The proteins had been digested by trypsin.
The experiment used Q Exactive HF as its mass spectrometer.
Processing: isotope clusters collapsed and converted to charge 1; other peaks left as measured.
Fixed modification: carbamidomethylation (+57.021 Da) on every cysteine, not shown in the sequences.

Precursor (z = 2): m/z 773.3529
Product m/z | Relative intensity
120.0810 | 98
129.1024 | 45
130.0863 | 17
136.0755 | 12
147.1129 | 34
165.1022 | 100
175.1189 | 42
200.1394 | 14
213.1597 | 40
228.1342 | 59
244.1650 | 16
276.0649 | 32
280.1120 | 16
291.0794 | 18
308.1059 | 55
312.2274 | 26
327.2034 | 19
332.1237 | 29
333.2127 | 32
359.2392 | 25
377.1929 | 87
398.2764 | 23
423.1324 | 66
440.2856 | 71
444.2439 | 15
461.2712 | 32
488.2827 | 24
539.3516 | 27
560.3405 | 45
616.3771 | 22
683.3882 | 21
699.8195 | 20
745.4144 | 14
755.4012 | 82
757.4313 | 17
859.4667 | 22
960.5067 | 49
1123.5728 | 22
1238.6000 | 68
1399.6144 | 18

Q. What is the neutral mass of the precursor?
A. In daltons, 1544.691, from (m/z − 1.00728) × 2.

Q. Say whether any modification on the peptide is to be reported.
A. No modifications to list.

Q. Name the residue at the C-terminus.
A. K, that is, lysine.

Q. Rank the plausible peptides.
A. FCDYTNEKNNLK
Estimated confidence: 0.99

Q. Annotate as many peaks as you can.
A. imm. F = 120.0810 | y1-18 = 129.1024 | y1-17 = 130.0863 | imm. Y = 136.0755 | y1 = 147.1129 | a2 = 280.1120 | b2 = 308.1059 | b3 = 423.1324 | y4 = 488.2827 | y5 = 616.3771 | y11(2+) = 699.8195 | y6 = 745.4144 | y7 = 859.4667 | y8 = 960.5067 | y9 = 1123.5728 | y10 = 1238.6000